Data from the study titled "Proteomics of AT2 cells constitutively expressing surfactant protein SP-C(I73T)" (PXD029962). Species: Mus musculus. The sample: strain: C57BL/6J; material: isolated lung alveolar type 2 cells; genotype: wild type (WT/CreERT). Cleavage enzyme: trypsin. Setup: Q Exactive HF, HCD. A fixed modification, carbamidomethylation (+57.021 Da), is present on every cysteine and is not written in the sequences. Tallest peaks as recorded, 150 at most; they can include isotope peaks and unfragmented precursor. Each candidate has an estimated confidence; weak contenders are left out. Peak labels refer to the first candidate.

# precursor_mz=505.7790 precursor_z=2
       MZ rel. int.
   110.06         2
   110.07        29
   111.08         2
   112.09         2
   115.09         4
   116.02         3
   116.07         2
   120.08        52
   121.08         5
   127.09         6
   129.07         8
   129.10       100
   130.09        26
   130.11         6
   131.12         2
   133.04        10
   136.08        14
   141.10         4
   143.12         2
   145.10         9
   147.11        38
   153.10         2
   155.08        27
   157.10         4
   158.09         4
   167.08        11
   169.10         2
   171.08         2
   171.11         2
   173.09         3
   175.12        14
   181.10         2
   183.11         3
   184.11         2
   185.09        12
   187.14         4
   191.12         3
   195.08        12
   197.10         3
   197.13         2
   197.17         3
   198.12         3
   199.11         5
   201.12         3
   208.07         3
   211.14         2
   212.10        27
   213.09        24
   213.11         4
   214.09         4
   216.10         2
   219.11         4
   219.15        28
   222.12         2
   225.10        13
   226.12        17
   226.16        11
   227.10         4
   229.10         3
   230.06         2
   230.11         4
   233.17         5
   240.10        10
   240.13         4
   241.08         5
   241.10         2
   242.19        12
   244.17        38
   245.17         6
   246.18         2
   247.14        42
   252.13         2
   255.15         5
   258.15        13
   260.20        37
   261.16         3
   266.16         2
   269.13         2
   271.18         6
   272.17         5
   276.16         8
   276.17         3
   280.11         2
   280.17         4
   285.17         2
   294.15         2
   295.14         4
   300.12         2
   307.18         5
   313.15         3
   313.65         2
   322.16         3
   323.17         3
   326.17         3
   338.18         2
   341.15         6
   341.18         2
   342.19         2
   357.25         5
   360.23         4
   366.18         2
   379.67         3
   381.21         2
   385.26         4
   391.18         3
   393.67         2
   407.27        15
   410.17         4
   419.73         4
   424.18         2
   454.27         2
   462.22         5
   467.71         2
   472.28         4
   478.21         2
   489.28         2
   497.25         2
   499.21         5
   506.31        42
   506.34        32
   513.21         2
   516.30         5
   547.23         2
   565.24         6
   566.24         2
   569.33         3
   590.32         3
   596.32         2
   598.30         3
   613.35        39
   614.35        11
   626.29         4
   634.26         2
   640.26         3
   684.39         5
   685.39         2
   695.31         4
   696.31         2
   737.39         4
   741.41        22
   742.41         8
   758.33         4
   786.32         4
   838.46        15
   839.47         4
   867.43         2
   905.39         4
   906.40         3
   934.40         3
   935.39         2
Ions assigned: y5 (613.35); b2-H2O (155.08); y7 (741.41); y8 (838.46); y1 (175.12); y5 isotope (614.35); a2 (145.10); y7 isotope (742.41); y4 (516.30); y2 (272.17); y6 (684.39); y2-NH3 (255.15); y5²⁺ (307.18); y8 isotope (839.47); y1-NH3 (158.09); y8²⁺ (419.73); y3 (385.26); b2 (173.09); y6 isotope (685.39); imm(R-NH3) (112.09); y5-NH3 (596.32); b3-H2O (252.13)
Best hit: TAPGAPMLPR (almost certain, 99%)
Modified residues: none | Molecular formula: C44H75N13O12S | Theoretical neutral mass: 1009.5379 Da | Matched intensity: 17% | Bonds covered: 8 of 9 | From protein: Spliceosome associated factor 3, U4/U6 recycling protein (Sart3, Q9JLI8) | Residues: 891-900 | Observed mass: 1009.543 Da